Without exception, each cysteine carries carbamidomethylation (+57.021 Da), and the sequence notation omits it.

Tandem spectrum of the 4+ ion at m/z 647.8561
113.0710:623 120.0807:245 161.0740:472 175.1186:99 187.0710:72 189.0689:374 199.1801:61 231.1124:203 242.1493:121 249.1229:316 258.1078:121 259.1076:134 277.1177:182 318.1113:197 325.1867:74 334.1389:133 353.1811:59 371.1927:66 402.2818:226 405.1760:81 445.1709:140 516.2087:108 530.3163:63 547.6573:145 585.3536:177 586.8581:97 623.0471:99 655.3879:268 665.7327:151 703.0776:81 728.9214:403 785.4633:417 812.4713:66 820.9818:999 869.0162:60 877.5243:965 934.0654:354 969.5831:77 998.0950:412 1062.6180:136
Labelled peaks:
120.0807,imm F
161.0740,a2+
175.1186,y1+
187.0710,EG internal
189.0689,b2+
242.1493,GAI internal
249.1229,EF-CO internal
258.1078,EGA internal
259.1076,EF-H2O internal
277.1177,EF internal
318.1113,b3+
334.1389,FEG internal
371.1927,EGAI internal
402.2818,y3+
405.1760,FEGA internal
530.3163,y9++
547.6573,y14+++
585.3536,y15+++
586.8581,y10++
623.0471,y16+++
655.3879,y11++
665.7327,y18+++
728.9214,y12++
785.4633,y13++
812.4713,y14-NH3++
820.9818,y14++
869.0162,y15-NH3++
877.5243,y15++
934.0654,y16++
969.5831,y17++
998.0950,y18++
1062.6180,y19++
Best match: GMEFEGAIIALFHLLATRTDKVR
Conf.: secure
PTMs: none
Elemental formula: C117H190N32O32S
Error: +0.3 ppm
Share of listed intensity explained: 85%
Source protein: Protein transport protein Sec61 subunit alpha isoform 1 (SEC61A1, P61619)
Location: 206-228
Species: Homo sapiens

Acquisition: organism=Homo sapiens. Cleaved with trypsin. Dissociation method: HCD.